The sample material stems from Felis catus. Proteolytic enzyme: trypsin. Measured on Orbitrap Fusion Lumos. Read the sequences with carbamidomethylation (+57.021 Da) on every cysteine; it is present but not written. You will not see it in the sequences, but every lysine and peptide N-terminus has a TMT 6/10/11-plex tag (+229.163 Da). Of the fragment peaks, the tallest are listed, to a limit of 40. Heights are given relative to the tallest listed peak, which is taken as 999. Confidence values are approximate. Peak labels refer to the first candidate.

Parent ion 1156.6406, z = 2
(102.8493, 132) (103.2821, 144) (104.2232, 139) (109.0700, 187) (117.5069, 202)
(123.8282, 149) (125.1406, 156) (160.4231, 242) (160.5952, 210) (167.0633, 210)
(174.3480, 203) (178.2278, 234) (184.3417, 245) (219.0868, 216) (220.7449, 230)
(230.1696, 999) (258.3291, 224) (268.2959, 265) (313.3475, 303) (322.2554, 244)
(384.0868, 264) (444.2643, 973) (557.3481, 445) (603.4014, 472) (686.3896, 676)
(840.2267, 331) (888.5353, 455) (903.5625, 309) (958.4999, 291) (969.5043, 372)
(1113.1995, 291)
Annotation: 230.1696 cleaved tag, 444.2643 b(2)+, 686.3896 b(4)+, 603.4014 y(4)+, 888.5353 y(7)+, 557.3481 b(3)+, 969.5043 b(7)+
ID: VDIEGPEINVEGVEGGLK (good)
Modified residues: only the fixed ones; Theoretical neutral mass: 2311.2677 Da; Precursor error: -0.4 ppm; Share of listed intensity explained: 45%; Bonds covered: 6 of 17; Protein match: AHNAK nucleoprotein (AHNAK, A0ABI8ARF9); Residues: 3420-3437; Protein's organism: Felis catus; Precursor neutral mass: 2311.267 Da; Stretches of unproven order: V1-D2, G5-E7, I8-E11, G12-E14, G15-K18